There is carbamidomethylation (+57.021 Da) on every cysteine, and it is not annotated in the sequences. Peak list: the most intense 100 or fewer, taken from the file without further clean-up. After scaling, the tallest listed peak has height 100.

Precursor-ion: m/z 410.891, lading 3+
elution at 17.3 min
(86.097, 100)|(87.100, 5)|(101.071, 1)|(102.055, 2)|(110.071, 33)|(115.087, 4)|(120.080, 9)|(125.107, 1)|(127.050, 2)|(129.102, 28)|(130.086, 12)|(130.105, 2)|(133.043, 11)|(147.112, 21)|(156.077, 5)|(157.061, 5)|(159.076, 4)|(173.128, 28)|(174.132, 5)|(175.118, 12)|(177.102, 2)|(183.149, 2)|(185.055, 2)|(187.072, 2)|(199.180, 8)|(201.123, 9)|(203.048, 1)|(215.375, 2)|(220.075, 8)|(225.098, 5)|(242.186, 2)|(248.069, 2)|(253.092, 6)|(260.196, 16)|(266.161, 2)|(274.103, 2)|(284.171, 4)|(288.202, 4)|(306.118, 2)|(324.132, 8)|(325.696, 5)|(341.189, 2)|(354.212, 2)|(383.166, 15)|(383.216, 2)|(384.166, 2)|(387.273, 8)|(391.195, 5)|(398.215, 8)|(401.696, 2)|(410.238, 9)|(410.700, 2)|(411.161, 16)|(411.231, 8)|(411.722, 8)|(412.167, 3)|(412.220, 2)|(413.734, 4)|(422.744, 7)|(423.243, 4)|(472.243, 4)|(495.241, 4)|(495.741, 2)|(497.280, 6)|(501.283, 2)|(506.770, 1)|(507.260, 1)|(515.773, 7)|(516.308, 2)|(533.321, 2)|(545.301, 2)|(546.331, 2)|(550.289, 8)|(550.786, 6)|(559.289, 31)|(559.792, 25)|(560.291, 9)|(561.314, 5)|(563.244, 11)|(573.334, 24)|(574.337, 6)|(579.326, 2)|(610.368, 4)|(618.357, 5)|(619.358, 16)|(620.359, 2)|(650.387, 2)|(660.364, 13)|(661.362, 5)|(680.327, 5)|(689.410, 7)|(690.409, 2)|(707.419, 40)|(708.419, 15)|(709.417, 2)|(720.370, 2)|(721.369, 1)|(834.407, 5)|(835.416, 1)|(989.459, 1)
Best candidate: ISADHPLVGGHK
Assignment confidence: 99%
Matched intensity: 61% | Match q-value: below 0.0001 | Source protein: Coronin (100121211, A0A7M7QSN5) | Protein positions: 70-81 | Taxon: Nasonia vitripennis | Observed mass: 1229.651 Da
Fragment matches: 147.112: y1 +K, 284.171: y2 +H, 341.189: y3 +G, 398.215: y4 +G, 497.280: y5 +V, 610.368: y6 +L, 707.419: y7 +P, 354.212: y7^2, 422.744: y8^2 +H, 515.773: y10^2 +AD, 559.289: y11^2 +S, 201.123: b2 +IS, 129.102: y1-H2O, 130.086: y1-NH3, 266.161: y2-H2O, 506.770: y10-H2O^2, 507.260: y10-NH3^2, 550.289: y11-H2O^2, 173.128: a2, 159.076: int(SA), 187.072: int(AD), 225.098: int(DH-CO), 253.092: int(DH), 274.103: int(SAD), 324.132: int(ADH), 411.161: int(SADH), 561.314: int(PLVGGH), 86.097: imm(L/I), 110.071: imm(H), 87.100: imm(L/I) 13C, 130.105: y1-H2O 13C, 174.132: a2 13C, 412.167: int(SADH) 13C, 423.243: y8^2 13C, 550.786: y11-H2O^2 13C, 559.792: y11^2 13C, 560.291: y11^2 13C2, 708.419: y7 13C, 709.417: y7 13C2

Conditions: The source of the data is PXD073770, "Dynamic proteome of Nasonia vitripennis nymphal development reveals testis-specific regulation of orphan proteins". The sample derives from Nasonia vitripennis. The proteins underwent trypsin digestion. Instrument used: Q Exactive HF.